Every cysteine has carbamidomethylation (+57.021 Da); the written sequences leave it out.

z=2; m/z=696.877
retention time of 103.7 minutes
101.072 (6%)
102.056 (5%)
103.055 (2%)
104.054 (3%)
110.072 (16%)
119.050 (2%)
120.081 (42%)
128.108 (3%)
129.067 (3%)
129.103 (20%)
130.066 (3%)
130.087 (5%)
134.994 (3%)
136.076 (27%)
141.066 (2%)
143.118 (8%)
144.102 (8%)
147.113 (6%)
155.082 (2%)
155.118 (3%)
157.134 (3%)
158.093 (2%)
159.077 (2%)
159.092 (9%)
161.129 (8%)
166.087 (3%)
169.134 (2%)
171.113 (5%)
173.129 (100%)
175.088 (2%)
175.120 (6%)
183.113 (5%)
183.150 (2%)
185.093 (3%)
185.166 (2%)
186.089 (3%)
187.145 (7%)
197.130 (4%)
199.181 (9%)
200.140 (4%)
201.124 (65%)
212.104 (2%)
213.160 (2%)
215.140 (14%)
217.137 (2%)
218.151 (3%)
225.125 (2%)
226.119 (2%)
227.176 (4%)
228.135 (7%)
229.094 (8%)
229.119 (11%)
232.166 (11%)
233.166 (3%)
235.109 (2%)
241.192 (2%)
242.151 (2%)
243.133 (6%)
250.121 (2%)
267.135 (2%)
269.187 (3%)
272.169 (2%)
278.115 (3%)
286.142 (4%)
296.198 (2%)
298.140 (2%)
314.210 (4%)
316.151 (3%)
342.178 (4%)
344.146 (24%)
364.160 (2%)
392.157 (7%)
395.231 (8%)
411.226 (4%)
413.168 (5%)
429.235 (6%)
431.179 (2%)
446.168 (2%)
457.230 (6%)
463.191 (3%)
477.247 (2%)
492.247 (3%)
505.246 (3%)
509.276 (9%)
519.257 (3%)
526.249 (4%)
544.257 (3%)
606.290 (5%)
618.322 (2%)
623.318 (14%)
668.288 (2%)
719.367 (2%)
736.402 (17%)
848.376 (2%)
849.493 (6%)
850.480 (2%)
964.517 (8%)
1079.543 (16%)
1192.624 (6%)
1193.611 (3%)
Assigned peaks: no ion series assigned
Peptide candidates: not identified
Observed mass: 1391.739 Da

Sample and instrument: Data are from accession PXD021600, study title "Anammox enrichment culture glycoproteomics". Organisms in this study: Candidatus Kuenenia stuttgartensis and Candidatus Brocadia sapporoensis. The study characterises the surface-layer protein glycosylation of anammox bacteria, mainly Ca. Kuenenia stuttgartiensis, using a new untargeted glycoproteomics approach that bins glycan masses from high-resolution shotgun proteomics data. Enrichment culture biomass and a gel-isolated putative surface-layer protein of Ca. Brocadia sapporoensis were analysed. Conditions of this sample: material: enrichment culture biomass. The proteins were cleaved with trypsin. Instrument used: Q Exactive. Fragmentation used: HCD.